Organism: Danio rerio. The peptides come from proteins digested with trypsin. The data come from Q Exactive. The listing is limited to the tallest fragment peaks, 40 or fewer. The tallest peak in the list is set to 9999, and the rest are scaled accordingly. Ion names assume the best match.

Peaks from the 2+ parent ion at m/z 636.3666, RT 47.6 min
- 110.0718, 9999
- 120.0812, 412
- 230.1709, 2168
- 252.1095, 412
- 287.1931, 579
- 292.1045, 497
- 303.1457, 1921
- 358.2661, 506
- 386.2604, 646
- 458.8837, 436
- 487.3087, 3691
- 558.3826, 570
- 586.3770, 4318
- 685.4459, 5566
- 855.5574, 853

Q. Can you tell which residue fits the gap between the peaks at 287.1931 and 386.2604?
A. gap=99.0673; residue=valine (V); residue mass=99.0684

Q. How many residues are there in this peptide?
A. Peptide length = 10 residues.

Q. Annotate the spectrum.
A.
303.15,y2+
287.19,b1+
386.26,b2+
487.31,b3+
586.38,b4+
685.45,b5+
855.56,b7+
358.27,a2+
558.38,a4+
252.11,NH internal
110.07,immonium H
120.08,immonium F
230.17,whole tag

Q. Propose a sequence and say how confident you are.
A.
- [+229.1629]-GVTVVIGNHF - 0.99